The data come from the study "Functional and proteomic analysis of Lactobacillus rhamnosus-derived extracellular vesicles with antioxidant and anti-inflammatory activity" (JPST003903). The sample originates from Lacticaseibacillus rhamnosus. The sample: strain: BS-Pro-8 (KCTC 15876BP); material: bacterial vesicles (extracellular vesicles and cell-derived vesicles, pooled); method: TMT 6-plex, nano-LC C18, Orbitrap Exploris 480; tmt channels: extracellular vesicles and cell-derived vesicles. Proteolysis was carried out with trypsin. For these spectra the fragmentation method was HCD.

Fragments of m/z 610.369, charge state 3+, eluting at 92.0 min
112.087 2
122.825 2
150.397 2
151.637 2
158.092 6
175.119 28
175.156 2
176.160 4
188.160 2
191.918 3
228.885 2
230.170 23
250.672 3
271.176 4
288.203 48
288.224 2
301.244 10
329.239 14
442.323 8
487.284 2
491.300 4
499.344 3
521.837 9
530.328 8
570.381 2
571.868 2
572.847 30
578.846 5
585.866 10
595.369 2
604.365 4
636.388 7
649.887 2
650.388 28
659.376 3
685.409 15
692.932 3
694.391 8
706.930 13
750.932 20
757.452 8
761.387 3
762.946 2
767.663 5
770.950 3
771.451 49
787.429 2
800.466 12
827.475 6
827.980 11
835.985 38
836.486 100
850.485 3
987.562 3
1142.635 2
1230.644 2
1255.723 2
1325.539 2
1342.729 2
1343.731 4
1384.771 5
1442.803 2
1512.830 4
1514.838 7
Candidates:
1. [+229.1629]-VLGADK[+229.1629]QEIELR - 0.99
Formula: C75[13C]8H143N19[15N]2O24
Monoisotopic mass: 1828.0824 Da
Share of listed intensity explained: 56%
Protein: DNA-directed RNA polymerase subunit beta (rpoB, A0AAQ2MYH5)
Residues: 1141-1152
Order not shown by the fragments: none
Ion assignments:
112.087 2 R-NH3 immonium
122.825 2 ?
150.397 2 ?
151.637 2 ?
158.092 6 y1-NH3
175.119 28 y1
175.156 2 ?
176.160 4 ?
188.160 2 ?
191.918 3 ?
228.885 2 ?
230.170 23 intact tag
250.672 3 ?
271.176 4 y2-NH3
288.203 48 y2
288.224 2 ?
301.244 10 a1
329.239 14 b1
442.323 8 b2
487.284 2 ?
491.300 4 ?
499.344 3 b3
521.837 9 b6^2+
530.328 8 y4
570.381 2 b4
571.868 2 ?
572.847 30 y7^2+
578.846 5 ?
585.866 10 b7^2+
595.369 2 ?
604.365 4 prec-H2O^3+
636.388 7 ?
649.887 2 ?
650.388 28 b8^2+
659.376 3 y5
685.409 15 b5
692.932 3 ?
694.391 8 y10^2+
706.930 13 b9^2+
750.932 20 y11^2+
757.452 8 ?
761.387 3 ?
762.946 2 ?
767.663 5 ?
770.950 3 ?
771.451 49 b10^2+
787.429 2 y6
800.466 12 ?
827.475 6 ?
827.980 11 ?
835.985 38 ?
836.486 100 ?
850.485 3 ?
987.562 3 ?
1142.635 2 ?
1230.644 2 ?
1255.723 2 ?
1325.539 2 ?
1342.729 2 ?
1343.731 4 ?
1384.771 5 ?
1442.803 2 ?
1512.830 4 ?
1514.838 7 ?